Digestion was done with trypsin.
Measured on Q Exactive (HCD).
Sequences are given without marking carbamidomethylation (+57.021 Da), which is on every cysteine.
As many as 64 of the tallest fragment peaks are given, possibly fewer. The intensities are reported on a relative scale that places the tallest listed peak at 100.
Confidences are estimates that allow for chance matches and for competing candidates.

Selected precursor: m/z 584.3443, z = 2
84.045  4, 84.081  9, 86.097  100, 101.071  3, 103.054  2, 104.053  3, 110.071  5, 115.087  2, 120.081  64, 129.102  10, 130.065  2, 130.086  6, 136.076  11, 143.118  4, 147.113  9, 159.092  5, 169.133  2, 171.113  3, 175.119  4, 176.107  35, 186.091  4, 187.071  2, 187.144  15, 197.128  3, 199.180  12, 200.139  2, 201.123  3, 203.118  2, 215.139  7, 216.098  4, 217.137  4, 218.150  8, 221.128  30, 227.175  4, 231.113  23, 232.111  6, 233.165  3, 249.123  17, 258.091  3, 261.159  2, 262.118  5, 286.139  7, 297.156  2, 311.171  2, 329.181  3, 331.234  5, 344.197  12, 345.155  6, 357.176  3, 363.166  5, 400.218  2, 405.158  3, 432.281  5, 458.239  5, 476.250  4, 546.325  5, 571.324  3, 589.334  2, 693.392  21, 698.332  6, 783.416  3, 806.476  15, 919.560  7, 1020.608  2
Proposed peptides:
1) FTIIFNTLAK, probability 0.99
Formula: C57H90N12O14 | Calculated mass: 1166.6699 Da | Precursor mass error: +3.5 ppm | Backbone bonds with an ion: 9 of 9
Ions assigned: imm K-NH3 at 84.081 | imm L/I at 86.097 | imm F at 120.081 | y1-H2O at 129.102 | y1-NH3 at 130.086 | y1 at 147.113 | internal TI-CO at 187.144 | internal TI-H2O at 197.128 | internal II-CO at 199.180 | y2-H2O at 200.139 | y2-NH3 at 201.123 | internal TI at 215.139 | internal NT at 216.098 | y2 at 218.150 | a2 at 221.128 | internal II at 227.175 | b2-H2O at 231.113 | internal IF-CO at 233.165 | b2 at 249.123 | internal IF at 261.159 | internal FN at 262.118 | internal NTL-H2O at 311.171 | internal NTL at 329.181 | y3 at 331.234 | b3-H2O at 344.197 | internal FNT-H2O at 345.155 | internal FNT at 363.166 | internal NTLA at 400.218 | y4 at 432.281 | internal IFNT at 476.250 | y5 at 546.325 | y6 at 693.392 | y7 at 806.476 | y8 at 919.560 | y9 at 1020.608